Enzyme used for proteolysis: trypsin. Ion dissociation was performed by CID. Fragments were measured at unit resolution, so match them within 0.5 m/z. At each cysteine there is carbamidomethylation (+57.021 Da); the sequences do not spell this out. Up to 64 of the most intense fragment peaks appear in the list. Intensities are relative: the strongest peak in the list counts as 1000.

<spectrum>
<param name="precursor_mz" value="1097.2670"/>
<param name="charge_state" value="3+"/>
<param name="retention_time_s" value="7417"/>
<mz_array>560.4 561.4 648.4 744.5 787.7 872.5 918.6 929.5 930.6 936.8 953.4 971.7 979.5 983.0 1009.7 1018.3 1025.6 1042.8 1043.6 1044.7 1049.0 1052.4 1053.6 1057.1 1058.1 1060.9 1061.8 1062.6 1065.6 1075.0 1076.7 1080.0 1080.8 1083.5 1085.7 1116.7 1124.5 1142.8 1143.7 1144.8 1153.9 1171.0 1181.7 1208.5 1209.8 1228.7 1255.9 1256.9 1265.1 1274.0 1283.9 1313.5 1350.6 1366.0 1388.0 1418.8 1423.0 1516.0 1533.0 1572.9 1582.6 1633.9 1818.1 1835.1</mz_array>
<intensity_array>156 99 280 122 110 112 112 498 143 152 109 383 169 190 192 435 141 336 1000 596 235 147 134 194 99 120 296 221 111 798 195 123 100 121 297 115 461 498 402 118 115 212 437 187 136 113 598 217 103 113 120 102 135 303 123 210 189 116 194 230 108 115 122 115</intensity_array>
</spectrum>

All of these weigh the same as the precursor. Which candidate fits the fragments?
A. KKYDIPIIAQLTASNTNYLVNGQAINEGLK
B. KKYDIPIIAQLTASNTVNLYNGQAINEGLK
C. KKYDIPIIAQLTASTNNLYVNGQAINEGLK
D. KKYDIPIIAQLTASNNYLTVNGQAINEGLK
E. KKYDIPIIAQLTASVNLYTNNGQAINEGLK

A, KKYDIPIIAQLTASNTNYLVNGQAINEGLK.

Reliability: 0.99
Assignments: y5 at 560.4, y7 at 744.5, y8 at 872.5, y9 at 929.5, y10 at 1043.6, y11 at 1142.8, y12 at 1255.9, y13 at 1418.8, y14 at 1533.0, y15 at 1633.9, y17 at 1835.1, y20²⁺ at 1060.9, b5 at 648.4, b8 at 971.7, b9 at 1042.8, b10 at 1171.0, b11 at 1283.9, b17²⁺ at 936.8, b18²⁺ at 1018.3, b19²⁺ at 1075.0, b20²⁺ at 1124.5, b23²⁺ at 1274.0, b25²⁺ at 1366.0, b26²⁺ at 1423.0, b28²⁺ at 1516.0, y17-NH3 at 1818.1, y10-H2O or b9-NH3 at 1025.6, b29³⁺ or y29-H2O³⁺ at 1049.0, y9 M+1 at 930.6, y10 M+1 at 1044.7, y11 M+1 at 1143.7, y12 M+1 at 1256.9